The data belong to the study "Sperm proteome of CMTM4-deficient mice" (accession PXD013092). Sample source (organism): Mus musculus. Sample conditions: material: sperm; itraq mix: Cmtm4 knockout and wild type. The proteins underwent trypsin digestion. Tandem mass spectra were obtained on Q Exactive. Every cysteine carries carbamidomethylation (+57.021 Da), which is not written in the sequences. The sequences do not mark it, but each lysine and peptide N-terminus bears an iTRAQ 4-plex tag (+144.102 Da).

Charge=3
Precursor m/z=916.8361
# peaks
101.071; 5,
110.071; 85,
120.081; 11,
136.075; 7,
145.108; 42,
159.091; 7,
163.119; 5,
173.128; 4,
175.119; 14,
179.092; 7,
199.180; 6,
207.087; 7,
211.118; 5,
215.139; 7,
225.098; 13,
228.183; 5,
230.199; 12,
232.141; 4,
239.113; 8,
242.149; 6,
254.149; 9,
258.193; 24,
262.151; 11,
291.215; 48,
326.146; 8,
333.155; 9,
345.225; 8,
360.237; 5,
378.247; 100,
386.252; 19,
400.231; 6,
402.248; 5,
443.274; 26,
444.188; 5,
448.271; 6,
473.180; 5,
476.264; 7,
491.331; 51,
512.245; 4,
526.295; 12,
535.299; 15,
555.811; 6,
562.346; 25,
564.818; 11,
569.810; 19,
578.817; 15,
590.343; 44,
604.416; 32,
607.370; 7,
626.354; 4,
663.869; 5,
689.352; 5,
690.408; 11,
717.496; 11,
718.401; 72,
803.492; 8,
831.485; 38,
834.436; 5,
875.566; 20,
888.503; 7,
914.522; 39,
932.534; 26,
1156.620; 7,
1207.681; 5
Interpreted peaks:
mz,ion
101.071,immonium Q
110.071,immonium H
120.081,immonium F
145.108,whole tag
207.087,internal HS-H2O
211.118,internal TH-CO
215.139,internal LT
225.098,internal HS
230.199,a1
239.113,internal TH
242.149,internal QL
258.193,b1
291.215,y1
326.146,internal THS
333.155,internal QGF
360.237,y2-H2O
378.247,y2
386.252,b2
443.274,b3
491.331,y3
526.295,b8-H2O^2
535.299,b8^2
562.346,a4
569.810,b9-H2O^2
578.817,b9^2
590.343,b4
604.416,y4
626.354,b10-H2O^2
663.869,b11^2
690.408,a5
717.496,y5
718.401,b5
803.492,a6
831.485,b6
834.436,b16-H2O^2
875.566,y7
914.522,b7-H2O
932.534,b7
1156.620,b9
1207.681,y11
Assignment: LQGFQLTHSLGGGTGSGMGTLLISK (prob. 99%)
Modifications: only the fixed ones
Theoretical neutral mass: 2747.4884 Da
Error: -0.7 ppm
Matched intensity: 85%
Backbone bonds with an ion: 17 of 24
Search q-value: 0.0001
Measured neutral mass: 2747.486 Da
Termini: one end was not made by the enzyme
Order not fixed by the main ion series: L10-G11, G12-T14, G15-M18, G19-T20